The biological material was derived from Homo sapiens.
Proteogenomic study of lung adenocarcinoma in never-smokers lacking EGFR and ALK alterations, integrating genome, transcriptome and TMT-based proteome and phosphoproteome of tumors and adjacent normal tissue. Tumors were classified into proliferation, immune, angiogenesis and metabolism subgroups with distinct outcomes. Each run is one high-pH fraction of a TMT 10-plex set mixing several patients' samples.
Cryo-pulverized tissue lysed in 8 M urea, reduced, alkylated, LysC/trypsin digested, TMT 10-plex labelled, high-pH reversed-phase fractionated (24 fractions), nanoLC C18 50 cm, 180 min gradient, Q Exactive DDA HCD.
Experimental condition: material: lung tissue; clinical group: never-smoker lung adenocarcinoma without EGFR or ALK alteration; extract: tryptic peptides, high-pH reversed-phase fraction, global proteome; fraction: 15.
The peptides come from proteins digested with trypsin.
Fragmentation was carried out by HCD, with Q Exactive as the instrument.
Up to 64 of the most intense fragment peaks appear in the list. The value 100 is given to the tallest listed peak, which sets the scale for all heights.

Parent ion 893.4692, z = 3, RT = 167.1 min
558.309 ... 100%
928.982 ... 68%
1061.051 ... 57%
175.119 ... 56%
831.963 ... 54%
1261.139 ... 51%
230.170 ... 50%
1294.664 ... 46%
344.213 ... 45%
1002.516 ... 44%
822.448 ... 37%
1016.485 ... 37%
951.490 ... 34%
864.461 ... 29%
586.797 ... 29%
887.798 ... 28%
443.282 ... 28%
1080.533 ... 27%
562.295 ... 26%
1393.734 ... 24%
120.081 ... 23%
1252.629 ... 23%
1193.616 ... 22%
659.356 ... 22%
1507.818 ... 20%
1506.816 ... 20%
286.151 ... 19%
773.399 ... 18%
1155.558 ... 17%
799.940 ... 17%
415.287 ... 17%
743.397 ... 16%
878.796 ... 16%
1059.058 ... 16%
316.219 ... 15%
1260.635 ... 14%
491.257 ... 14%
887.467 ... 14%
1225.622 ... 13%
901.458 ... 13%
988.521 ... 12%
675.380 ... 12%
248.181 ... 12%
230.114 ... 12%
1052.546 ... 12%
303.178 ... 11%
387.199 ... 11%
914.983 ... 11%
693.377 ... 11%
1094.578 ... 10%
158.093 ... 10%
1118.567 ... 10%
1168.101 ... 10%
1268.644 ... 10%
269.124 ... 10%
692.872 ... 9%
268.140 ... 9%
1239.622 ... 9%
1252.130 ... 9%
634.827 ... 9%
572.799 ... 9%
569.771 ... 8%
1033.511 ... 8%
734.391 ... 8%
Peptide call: [TMT6plex]-NVDTNQDRLVTLEEFLASTQR (confident)
Mods: a TMT 6/10/11-plex tag on the N-terminus | Formula: C111[13C]4H189N32[15N]O40 | Monoisotopic mass: 2677.3874 Da | Error: -0.6 ppm | Intensity explained: 85% | Source protein: Nucleobindin-1 (NUCB1, Q02818) | Location: 303-323 | Precursor neutral mass: 2677.386 Da | Residues whose order the peaks leave open: S18-T19
Fragment ions:
y1: 175.119
y2: 303.178
y4: 491.257
y5: 562.295
y6: 675.380
y7: 822.448
y8: 951.490
y9: 1080.533
y10: 1193.616
y11: 1294.664
y12: 1393.734
y13: 1506.816
y14++: 831.963
y18++: 1061.051
y19++: 1118.567
y20++: 1168.101
b1: 344.213
b2: 443.282
b3: 558.309
b4: 659.356
b5: 773.399
b6: 901.458
b7: 1016.485
b8++: 586.797
b10++: 692.872
b11++: 743.397
b12++: 799.940
b13++: 864.461
b14++: 928.982
b15++: 1002.516
b16++: 1059.058
b17++: 1094.578
y1-NH3: 158.093
y2-NH3: 286.151
y3-NH3: 387.199
y18-NH3++: 1052.546
b8-NH3: 1155.558
b9-NH3: 1268.644
b9-NH3++: 634.827
b11-H2O++: 734.391
a1: 316.219
a2: 415.287
p-H2O+++: 887.467
p-NH3+++: 887.798
TQ internal: 230.114
immonium F: 120.081
tag ion: 230.170
b10++ 13C: 693.377
y13 13C: 1507.818